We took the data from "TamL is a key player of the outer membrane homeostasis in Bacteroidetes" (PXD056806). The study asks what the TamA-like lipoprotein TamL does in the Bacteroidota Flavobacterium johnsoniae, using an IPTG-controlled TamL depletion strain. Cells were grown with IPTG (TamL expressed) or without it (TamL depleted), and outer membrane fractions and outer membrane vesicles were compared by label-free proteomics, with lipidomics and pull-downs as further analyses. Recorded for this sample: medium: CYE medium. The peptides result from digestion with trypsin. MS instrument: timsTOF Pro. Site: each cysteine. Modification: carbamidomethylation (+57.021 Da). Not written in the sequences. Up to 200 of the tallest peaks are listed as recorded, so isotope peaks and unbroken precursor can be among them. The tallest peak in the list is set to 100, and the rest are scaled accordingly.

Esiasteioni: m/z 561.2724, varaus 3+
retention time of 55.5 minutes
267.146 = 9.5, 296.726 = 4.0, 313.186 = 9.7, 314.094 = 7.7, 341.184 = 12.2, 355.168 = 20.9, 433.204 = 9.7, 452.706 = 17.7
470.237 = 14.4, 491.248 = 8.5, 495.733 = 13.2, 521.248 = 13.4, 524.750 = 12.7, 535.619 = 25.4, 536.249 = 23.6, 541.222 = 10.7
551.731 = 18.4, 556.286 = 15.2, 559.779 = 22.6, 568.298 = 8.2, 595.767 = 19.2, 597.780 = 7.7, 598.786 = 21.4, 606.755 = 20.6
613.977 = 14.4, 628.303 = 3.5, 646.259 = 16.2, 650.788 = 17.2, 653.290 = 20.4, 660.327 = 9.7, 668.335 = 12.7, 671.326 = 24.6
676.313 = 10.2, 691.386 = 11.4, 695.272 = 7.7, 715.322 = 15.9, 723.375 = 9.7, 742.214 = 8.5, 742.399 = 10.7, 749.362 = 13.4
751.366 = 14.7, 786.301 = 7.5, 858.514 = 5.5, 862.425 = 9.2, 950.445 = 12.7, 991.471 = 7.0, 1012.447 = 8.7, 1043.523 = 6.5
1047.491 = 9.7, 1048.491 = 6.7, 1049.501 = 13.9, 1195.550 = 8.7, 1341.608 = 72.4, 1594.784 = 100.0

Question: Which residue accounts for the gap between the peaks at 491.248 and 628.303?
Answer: The spacing of 137.055 matches histidine (H), whose residue mass is 137.059.

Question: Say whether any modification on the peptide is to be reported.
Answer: Yes. To report: deamidation on N13.

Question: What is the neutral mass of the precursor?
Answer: With 1.00728 as the proton mass, (m/z − 1.00728) × 3 = 1680.795 Da.

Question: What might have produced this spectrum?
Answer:
1. SPGVFFGQSFHAN[Deamidated]GTK: 90%

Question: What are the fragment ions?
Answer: 313.186 (a4), 341.184 (b4), 470.237 (b5-H2O), 491.248 (y5), 495.733 (y9²⁺), 597.780 (y11²⁺), 628.303 (y6), 671.326 (y12²⁺), 749.362 (y14²⁺), 862.425 (y8), 1047.491 (y10), 1048.491 (y10 13C), 1341.608 (y12), 1594.784 (y15)

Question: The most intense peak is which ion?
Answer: The peak at m/z 1594.784 comes from y15, that is, the last 15 residues (PGVFFGQSFHANGTK), charge 1+.